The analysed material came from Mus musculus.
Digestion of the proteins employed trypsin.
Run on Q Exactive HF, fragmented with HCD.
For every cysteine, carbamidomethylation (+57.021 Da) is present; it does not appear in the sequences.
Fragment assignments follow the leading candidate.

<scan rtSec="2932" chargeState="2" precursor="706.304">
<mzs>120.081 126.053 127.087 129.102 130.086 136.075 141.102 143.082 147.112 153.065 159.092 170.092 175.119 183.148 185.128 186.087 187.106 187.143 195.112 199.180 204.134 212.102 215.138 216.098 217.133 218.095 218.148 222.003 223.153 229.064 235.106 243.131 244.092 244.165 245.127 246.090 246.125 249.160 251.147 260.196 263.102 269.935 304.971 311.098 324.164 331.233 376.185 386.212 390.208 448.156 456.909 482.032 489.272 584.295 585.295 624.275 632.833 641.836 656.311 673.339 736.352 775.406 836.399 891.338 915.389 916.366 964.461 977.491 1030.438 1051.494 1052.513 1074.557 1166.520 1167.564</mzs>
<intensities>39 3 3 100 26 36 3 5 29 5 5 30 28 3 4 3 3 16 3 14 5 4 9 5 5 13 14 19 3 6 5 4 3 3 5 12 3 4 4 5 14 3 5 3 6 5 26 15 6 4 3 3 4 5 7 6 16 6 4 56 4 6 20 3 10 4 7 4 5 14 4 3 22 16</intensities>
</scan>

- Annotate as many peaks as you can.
  175.119	y1 +R
390.208	y3 +SQ
673.339	y5 +PW
836.399	y6 +Y
964.461	y7 +Q
1051.494	y8 +S
1166.520	y9 +D
246.090	b2 +NM
656.311	y5-NH3
229.064	b2-NH3
218.095	a2
136.075	immonium Y
159.092	immonium W

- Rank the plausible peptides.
  NMDSQYPWSQR
Reliability: 0.99
Other candidates: none found

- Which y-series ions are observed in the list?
  y1, y3, y5, y6, y7, y8 and y9.

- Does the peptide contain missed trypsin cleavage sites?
  None present.

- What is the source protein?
  LIM domain kinase 1 (Limk1, P53668), residues 427 to 437.